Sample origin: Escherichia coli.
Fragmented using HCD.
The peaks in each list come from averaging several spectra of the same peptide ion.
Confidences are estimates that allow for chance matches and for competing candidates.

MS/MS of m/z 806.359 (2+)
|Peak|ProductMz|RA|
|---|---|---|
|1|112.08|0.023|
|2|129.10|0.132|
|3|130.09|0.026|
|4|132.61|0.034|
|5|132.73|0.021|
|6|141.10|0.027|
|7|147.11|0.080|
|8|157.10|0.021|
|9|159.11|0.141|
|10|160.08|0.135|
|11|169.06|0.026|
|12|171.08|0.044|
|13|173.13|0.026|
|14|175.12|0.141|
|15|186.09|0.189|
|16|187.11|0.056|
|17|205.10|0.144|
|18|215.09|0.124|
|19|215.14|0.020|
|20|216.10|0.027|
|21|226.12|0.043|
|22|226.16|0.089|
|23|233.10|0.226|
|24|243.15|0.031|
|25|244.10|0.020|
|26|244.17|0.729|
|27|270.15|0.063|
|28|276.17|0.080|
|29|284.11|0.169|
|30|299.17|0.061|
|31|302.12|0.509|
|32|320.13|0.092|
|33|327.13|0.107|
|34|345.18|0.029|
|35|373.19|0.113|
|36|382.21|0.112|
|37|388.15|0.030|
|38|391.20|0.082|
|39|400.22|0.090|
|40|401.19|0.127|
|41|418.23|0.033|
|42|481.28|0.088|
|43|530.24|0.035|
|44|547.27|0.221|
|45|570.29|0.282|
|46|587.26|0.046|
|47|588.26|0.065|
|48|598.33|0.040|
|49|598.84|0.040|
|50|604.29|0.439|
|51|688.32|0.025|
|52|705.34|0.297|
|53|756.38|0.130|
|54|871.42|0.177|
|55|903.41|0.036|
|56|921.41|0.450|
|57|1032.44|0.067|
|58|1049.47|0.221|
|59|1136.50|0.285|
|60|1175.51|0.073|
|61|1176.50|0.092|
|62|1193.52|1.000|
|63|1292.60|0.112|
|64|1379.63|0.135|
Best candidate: MTSVGSQDTTGPM(+43.01)TR (secure, 99%)
Modifications: carbamylation on M13; Formula: C62H106N20O26S2; Calculated mass: 1610.7029 Da; Share of listed intensity explained: 64%; Source protein: Aconitate hydratase B (acnB, P36683); Location: 408-422; Protein's organism: Escherichia coli; Order taken from the database: M1-T2, D8-T9, P12-M13
Matched peaks: 129.10 int. VG-CO; 157.10 int. VG; 159.11 int. SV-CO; 175.12 y1; 187.11 int. SV; 205.10 a2; 215.09 b2-H2O; 216.10 int. SQ; 233.10 b2; 244.10 int. QD; 276.17 y2; 302.12 b3-H2O; 320.13 b3; 345.18 int. TSVG; 388.15 int. GSQD; 401.19 b4-H2O; 530.24 y4-NH3; 547.27 y4; 587.26 y5-NH3; 588.26 y11-H2O²⁺; 604.29 y5; 688.32 y6-NH3; 705.34 y6; 903.41 y8-H2O; 921.41 y8; 1032.44 y9-NH3; 1049.47 y9; 1136.50 y10; 1175.51 y11-H2O; 1176.50 y11-NH3; 1193.52 y11; 1292.60 y12; 1379.63 y13